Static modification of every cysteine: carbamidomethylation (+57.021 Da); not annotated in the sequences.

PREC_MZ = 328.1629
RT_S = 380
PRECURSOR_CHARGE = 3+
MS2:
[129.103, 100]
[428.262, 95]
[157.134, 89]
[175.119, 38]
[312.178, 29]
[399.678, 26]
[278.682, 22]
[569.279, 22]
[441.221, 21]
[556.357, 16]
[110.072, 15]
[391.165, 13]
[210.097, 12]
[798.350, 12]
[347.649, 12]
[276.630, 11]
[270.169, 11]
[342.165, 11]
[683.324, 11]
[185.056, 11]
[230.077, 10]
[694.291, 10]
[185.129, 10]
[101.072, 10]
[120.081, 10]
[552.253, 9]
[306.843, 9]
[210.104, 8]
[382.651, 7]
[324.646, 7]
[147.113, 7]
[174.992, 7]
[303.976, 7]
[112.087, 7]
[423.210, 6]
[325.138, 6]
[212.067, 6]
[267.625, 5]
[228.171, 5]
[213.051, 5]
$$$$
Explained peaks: 175.119: y1 +R | 312.178: y2 +H | 441.221: y3 +E | 569.279: y4 +Q | 683.324: y5 +N | 342.165: y5²⁺ | 798.350: y6 +D | 399.678: y6²⁺ | 185.129: b2 +AI | 423.210: y3-H2O | 552.253: y4-NH3 | 276.630: y4-NH3²⁺ | 391.165: y6-NH3²⁺ | 157.134: a2 | 230.077: internal DN | 101.072: Q immonium | 110.072: H immonium | 112.087: R-NH3 immonium
Match: AIDNQEHR
Estimated confidence: very high, 99%
Next best: none
PTMs: none | Chemical formula: C39H63N15O15 | Precursor mass error: +4.1 ppm | Taxon: Mus musculus | Precursor neutral mass: 981.467 Da | Residues the ladder does not order: A1-I2

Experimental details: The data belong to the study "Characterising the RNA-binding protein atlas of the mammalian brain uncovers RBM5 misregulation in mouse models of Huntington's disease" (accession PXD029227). Sample species: Mus musculus. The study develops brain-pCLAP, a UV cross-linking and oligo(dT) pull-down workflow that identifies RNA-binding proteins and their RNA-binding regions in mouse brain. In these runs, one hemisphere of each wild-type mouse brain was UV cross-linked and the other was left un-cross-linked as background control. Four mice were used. Sample details: material: brain hemisphere dissociated cells; genotype: wild type (R6/2 littermate); treatment: UV cross-linked (254 nm); extract: oligo(dT) pull-down of RNA-bound peptides; method: Q Exactive HF, C18 nanoLC, DDA. Cleavage enzyme: trypsin. The technique used to fragment the peptides was HCD.